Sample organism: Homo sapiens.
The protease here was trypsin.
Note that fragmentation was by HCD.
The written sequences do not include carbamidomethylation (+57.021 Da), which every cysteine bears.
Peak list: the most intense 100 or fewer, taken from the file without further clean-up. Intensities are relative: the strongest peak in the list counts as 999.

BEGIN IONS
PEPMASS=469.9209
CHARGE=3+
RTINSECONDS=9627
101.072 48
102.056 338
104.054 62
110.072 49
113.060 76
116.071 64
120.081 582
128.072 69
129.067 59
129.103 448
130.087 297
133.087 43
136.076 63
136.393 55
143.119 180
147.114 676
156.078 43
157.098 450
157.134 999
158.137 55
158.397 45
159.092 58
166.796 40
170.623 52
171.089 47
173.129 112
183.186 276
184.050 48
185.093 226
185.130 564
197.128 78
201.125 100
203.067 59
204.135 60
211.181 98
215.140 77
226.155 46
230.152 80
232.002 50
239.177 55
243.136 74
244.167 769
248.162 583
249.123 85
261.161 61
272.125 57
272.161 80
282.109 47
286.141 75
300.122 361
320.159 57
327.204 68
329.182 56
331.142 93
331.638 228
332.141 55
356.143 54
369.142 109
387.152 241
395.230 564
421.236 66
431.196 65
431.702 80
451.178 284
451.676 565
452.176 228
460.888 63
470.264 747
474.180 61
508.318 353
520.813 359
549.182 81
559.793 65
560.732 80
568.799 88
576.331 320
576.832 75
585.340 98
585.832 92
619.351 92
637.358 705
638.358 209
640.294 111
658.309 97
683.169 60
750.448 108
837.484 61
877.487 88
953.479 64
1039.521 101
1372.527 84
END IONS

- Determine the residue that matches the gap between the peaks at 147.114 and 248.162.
  Between the peaks lies a gap of 101.048, matching threonine (T), for which the residue mass is 101.048.

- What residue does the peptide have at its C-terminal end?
  Lysine [K].

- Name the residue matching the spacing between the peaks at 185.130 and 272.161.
  Observed 87.031, residue mass 87.032, matched to serine (S).

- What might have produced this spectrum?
  ALSPSDSLEIFTK
Confidence in the match: 99%

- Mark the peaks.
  {"147.114": "y1", "248.162": "y2", "395.230": "y3", "508.318": "y4", "637.358": "y5", "750.448": "y6", "837.484": "y7", "1039.521": "y9", "568.799": "y10^2", "185.130": "b2", "272.161": "b3", "658.309": "b7", "129.103": "y1-18", "130.087": "y1-17", "230.152": "y2-18", "116.071": "y2-17^2", "619.351": "y5-18", "559.793": "y10-18^2", "640.294": "b7-18", "157.134": "a2", "244.167": "a3", "157.098": "int SP-28", "173.129": "int LS-28", "185.093": "int SP", "201.125": "int LS", "203.067": "int SD", "215.140": "int LE-28", "243.136": "int LE", "249.123": "int FT", "261.161": "int IF", "272.125": "int SPS", "282.109": "int PSD-18", "300.122": "int PSD", "387.152": "int SPSD", "102.056": "imm(E)", "120.081": "imm(F)", "158.137": "a2 isotope", "638.358": "y5 isotope"}